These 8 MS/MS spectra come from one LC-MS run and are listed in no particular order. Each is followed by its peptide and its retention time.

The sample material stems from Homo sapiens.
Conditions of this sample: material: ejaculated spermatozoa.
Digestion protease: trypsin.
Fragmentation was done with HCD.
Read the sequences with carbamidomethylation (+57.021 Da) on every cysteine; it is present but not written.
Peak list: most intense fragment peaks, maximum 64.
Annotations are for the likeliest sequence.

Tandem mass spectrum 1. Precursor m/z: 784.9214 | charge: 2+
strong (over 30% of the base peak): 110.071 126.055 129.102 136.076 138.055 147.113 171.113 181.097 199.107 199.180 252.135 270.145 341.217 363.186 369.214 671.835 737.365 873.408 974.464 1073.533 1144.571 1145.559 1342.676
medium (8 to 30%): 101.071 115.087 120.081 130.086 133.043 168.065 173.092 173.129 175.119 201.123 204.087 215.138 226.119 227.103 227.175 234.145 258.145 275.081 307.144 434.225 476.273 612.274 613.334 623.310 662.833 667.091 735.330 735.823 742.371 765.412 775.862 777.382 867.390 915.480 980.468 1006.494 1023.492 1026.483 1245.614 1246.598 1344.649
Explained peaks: 147.11 -> y1 +K, 363.19 -> y3 +SE, 476.27 -> y4 +I, 613.33 -> y5 +H, 742.37 -> y6 +E, 873.41 -> y7 +M, 974.46 -> y8 +T, 1073.53 -> y9 +V, 1144.57 -> y10 +A, 1245.61 -> y11 +T, 623.31 -> y11^2+, 1342.68 -> y12 +P, 671.84 -> y12^2+, 227.18 -> b2 +II, 129.10 -> y1-H2O, 130.09 -> y1-NH3, 258.15 -> y2-H2O, 662.83 -> y12-H2O^2+, 199.18 -> a2, 171.11 -> int AV, 173.09 -> int TA, 173.13 -> int VT-CO, 181.10 -> int PT-H2O, 199.11 -> int PT, 201.12 -> int VT, 252.14 -> int PTA-H2O, 270.15 -> int PTA, 369.21 -> int PTAV, 110.07 -> Imm-H
Best candidate: IIPTAVTMEHISEK, 99%
RT: 143.2 min

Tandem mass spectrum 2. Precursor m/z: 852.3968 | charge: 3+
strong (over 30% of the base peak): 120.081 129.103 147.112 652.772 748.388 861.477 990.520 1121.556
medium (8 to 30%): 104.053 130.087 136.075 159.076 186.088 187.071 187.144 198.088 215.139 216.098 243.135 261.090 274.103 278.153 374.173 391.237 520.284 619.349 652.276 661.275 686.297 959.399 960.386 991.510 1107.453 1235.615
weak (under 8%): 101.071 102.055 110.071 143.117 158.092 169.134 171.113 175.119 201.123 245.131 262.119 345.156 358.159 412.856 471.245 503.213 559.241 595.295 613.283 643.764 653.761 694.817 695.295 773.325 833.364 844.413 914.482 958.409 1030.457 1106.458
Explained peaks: 147.11 -> y1 +K, 278.15 -> y2 +M, 391.24 -> y3 +L, 520.28 -> y4 +E, 619.35 -> y5 +V, 748.39 -> y6 +E, 861.48 -> y7 +L, 990.52 -> y8 +E, 1121.56 -> y9 +M, 187.07 -> b2 +N(+0.98)A, 274.10 -> b3 +S, 959.40 -> b9, 1106.46 -> b10 +F, 661.28 -> b12^2+ +NT, 129.10 -> y1-H2O, 130.09 -> y1-NH3, 652.28 -> b12-H2O^2+, 652.77 -> b12-NH3^2+, 159.08 -> a2, 187.14 -> int TL-CO, 198.09 -> int NT-H2O, 215.14 -> int TL, 216.10 -> int NT, 243.14 -> int EL, 245.13 -> int LM, 261.09 -> int ME, 262.12 -> int FN, 358.16 -> int EVE, 374.17 -> int LME, 471.25 -> int ELEV, 503.21 -> int MELE, 686.30 -> int PNKDCA, 102.06 -> Imm-E, 104.05 -> Imm-M, 120.08 -> Imm-F, 1107.45 -> b10 isotope
Best candidate: N(+0.98)ASPNKDCAFNTLMELEVELMK, 95%
RT: 272.2 min

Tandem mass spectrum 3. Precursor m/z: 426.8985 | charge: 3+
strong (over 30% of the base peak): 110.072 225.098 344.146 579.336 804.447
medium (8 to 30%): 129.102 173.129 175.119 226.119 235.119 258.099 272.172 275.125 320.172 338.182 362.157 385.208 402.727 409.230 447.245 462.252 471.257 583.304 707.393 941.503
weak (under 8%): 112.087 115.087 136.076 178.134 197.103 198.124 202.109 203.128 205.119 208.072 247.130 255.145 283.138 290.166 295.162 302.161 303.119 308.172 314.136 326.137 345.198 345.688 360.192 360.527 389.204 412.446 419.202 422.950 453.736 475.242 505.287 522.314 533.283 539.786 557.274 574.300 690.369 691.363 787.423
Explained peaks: 175.12 -> y1 +R, 272.17 -> y2 +P, 409.23 -> y3 +H, 205.12 -> y3^2+, 522.31 -> y4 +L, 579.34 -> y5 +G, 707.39 -> y6 +Q, 804.45 -> y7 +P, 402.73 -> y7^2+, 941.50 -> y8 +H, 471.26 -> y8^2+, 539.79 -> y9^2+ +H, 360.19 -> y9^3+, 583.30 -> y10^2+ +S, 389.20 -> y10^3+, 338.18 -> b3 +ISH, 475.24 -> b4 +H, 255.15 -> y2-NH3, 505.29 -> y4-NH3, 690.37 -> y6-NH3, 345.69 -> y6-NH3^2+, 787.42 -> y7-NH3, 574.30 -> y10-H2O^2+, 320.17 -> b3-H2O, 173.13 -> a2, 447.25 -> a4, 197.10 -> int SH-CO, 198.12 -> int PQ-CO, 225.10 -> int SH, 226.12 -> int PQ, 235.12 -> int HP, 247.13 -> int HH-CO, 275.13 -> int HH, 283.14 -> int PQG, 308.17 -> int GLH, 344.15 -> int SHH-H2O, 362.16 -> int SHH, 533.28 -> int PQGLH, 110.07 -> Imm-H, 112.09 -> Imm-R-NH3, 360.53 -> y9^3+ isotope
Best candidate: ISHHPQGLHPR, 99%
RT: 21.8 min

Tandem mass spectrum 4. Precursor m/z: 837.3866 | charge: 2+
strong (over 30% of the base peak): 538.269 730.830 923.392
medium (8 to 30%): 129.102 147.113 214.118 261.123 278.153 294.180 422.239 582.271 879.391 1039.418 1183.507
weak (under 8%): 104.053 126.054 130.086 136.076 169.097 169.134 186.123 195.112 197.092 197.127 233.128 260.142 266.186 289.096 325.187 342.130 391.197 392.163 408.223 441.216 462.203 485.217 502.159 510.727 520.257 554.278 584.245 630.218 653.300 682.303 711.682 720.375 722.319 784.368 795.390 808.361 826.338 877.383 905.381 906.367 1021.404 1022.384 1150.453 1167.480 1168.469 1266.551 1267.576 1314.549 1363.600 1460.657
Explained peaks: 147.11 -> y1 +K, 278.15 -> y2 +M, 441.22 -> y3 +Y, 538.27 -> y4 +P, 653.30 -> y5 +D, 879.39 -> y7 +PE, 1039.42 -> y8 +C, 1167.48 -> y9 +Q, 584.25 -> y9^2+, 1266.55 -> y10 +V, 1363.60 -> y11 +P, 682.30 -> y11^2+, 1460.66 -> y12 +P, 730.83 -> y12^2+, 214.12 -> b2 +VN, 408.22 -> b4 +PP, 129.10 -> y1-H2O, 130.09 -> y1-NH3, 260.14 -> y2-H2O, 261.12 -> y2-NH3, 520.26 -> y4-H2O, 1021.40 -> y8-H2O, 1150.45 -> y9-NH3, 722.32 -> y12-NH3^2+, 197.09 -> b2-NH3, 391.20 -> b4-NH3, 186.12 -> a2, 169.13 -> int PV-CO, 195.11 -> int PP, 197.13 -> int PV, 289.10 -> int QC, 294.18 -> int PPV, 325.19 -> int PVQ, 342.13 -> int PED, 392.16 -> int PYM, 422.24 -> int PPVQ, 485.22 -> int PVQC, 502.16 -> int CPED, 582.27 -> int PPVQC, 104.05 -> Imm-M, 136.08 -> Imm-Y
Best candidate: VNPPVQCPEDPYMK, 99%
RT: 127.9 min

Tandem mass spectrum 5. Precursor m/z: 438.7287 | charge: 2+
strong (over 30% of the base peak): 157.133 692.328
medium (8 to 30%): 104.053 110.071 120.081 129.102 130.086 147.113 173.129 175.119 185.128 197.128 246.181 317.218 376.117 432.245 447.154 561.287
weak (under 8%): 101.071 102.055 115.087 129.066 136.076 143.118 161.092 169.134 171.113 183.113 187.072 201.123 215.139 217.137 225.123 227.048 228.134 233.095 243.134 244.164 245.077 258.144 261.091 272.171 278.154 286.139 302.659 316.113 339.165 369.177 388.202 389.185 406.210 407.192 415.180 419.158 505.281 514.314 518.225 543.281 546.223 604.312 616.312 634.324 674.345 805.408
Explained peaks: 147.11 -> y1 +K, 246.18 -> y2 +V, 317.22 -> y3 +A, 432.25 -> y4 +D, 561.29 -> y5 +E, 692.33 -> y6 +M, 805.41 -> y7 +L, 185.13 -> b2 +AL, 129.10 -> y1-H2O, 130.09 -> y1-NH3, 543.28 -> y5-H2O, 157.13 -> a2, 143.12 -> int AV-CO, 171.11 -> int AV, 187.07 -> int DA, 233.10 -> int ME-CO, 245.08 -> int ED, 261.09 -> int ME, 286.14 -> int DAV, 316.11 -> int EDA, 376.12 -> int MED, 415.18 -> int EDAV, 447.15 -> int MEDA, 102.06 -> Imm-E, 104.05 -> Imm-M
Best candidate: ALMEDAVK, 99%
RT: 80.7 min

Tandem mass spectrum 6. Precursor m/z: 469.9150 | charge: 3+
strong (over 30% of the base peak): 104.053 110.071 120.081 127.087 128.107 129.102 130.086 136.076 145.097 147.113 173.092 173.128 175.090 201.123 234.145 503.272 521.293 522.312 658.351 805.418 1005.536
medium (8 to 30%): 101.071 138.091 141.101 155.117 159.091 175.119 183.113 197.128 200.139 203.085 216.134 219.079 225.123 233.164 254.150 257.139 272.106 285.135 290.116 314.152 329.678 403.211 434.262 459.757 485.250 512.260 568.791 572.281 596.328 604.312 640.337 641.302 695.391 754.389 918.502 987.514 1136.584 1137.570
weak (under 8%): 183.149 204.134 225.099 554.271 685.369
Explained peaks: 147.11 -> y1 +K, 234.15 -> y2 +S, 434.26 -> y4 +SL, 521.29 -> y5 +S, 658.35 -> y6 +H, 329.68 -> y6^2+, 805.42 -> y7 +F, 403.21 -> y7^2+, 918.50 -> y8 +L, 459.76 -> y8^2+, 1005.54 -> y9 +S, 503.27 -> y9^2+, 1136.58 -> y10 +M, 568.79 -> y10^2+, 604.31 -> y11^2+ +A, 201.12 -> b2 +VT, 129.10 -> y1-H2O, 130.09 -> y1-NH3, 216.13 -> y2-H2O, 640.34 -> y6-H2O, 987.51 -> y9-H2O, 183.11 -> b2-H2O, 254.15 -> b3-H2O, 173.13 -> a2, 145.10 -> int TA-CO, 173.09 -> int TA, 175.09 -> int AM-CO, 203.09 -> int AM, 219.08 -> int MS, 225.10 -> int HS, 257.14 -> int FH-CO, 272.11 -> int AMS-H2O, 285.14 -> int FH, 290.12 -> int AMS, 485.25 -> int SLFH, 104.05 -> Imm-M, 110.07 -> Imm-H, 120.08 -> Imm-F
Best candidate: VTAMSLFHSSLSK, 99%
RT: 170.4 min

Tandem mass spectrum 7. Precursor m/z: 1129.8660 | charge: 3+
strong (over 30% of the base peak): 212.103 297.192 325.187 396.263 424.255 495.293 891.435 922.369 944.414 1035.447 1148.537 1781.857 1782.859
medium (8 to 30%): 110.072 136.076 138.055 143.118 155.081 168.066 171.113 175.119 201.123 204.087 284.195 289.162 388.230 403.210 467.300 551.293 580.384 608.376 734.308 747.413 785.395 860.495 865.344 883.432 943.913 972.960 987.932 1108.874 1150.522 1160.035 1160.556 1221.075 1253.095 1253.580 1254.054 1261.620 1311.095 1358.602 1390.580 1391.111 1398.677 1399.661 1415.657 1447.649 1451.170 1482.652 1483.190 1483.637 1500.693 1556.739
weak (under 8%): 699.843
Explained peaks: 175.12 -> y1 +R, 403.21 -> y3 +PM, 734.31 -> y6 +GCN, 865.34 -> y7 +M, 922.37 -> y8 +G, 1035.45 -> y9 +L, 1148.54 -> y10 +L, 1261.62 -> y11 +L, 1398.68 -> y12 +H, 699.84 -> y12^2+, 1556.74 -> y14 +GT, 1781.86 -> y16 +PQ, 891.44 -> y16^2+, 972.96 -> y17^2+ +Y, 1160.04 -> y21^2+, 1482.65 -> y27^2+, 155.08 -> b2 +PG, 212.10 -> b3 +G, 325.19 -> b4 +L, 424.26 -> b5 +V, 495.29 -> b6 +A, 608.38 -> b7 +L, 883.43 -> b9 +CD, 297.19 -> a4, 396.26 -> a5, 467.30 -> a6, 580.38 -> a7, 143.12 -> int GL-CO, 171.11 -> int GL, 284.20 -> int LVA, 110.07 -> Imm-H, 136.08 -> Imm-Y, 1782.86 -> y16 isotope
Best candidate: PGGLVALCDGEGGM(+15.99)LYPQGTHLLLGMGCNPMR, 99%
RT: 227.9 min

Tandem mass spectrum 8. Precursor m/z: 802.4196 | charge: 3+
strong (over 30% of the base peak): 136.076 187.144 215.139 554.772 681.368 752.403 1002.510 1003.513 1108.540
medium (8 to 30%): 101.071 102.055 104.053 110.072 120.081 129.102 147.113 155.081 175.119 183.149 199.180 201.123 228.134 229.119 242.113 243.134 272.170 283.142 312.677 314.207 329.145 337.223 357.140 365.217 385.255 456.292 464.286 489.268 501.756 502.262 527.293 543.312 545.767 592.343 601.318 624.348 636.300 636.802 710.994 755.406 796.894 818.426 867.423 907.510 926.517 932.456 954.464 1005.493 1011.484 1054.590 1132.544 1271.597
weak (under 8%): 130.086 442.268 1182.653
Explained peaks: 175.12 -> y1 +R, 272.17 -> y2 +P, 527.29 -> y5 +PSA, 624.35 -> y6 +P, 312.68 -> y6^2+, 681.37 -> y7 +G, 752.40 -> y8 +A, 867.42 -> y9 +N(+0.98), 954.46 -> y10 +S, 1011.48 -> y11 +G, 1108.54 -> y12 +P, 554.77 -> y12^2+, 1271.60 -> y13 +Y, 636.30 -> y13^2+, 215.14 -> b2 +TI, 314.21 -> b3 +V, 442.27 -> b4 +Q, 543.31 -> b5 +T, 545.77 -> y12-H2O^2+, 187.14 -> a2, 155.08 -> int PG, 228.13 -> int VQ, 242.11 -> int PGS, 357.14 -> int PGSN(+0.98), 365.22 -> int PGPI, 464.29 -> int PGPIV, 592.34 -> int PGPIVQ, 101.07 -> Imm-Q, 136.08 -> Imm-Y, 636.80 -> y13^2+ isotope
Best candidate: TIVQTPGPIVQYPGSN(+0.98)AGPPSAPR, 99%
RT: 178.6 min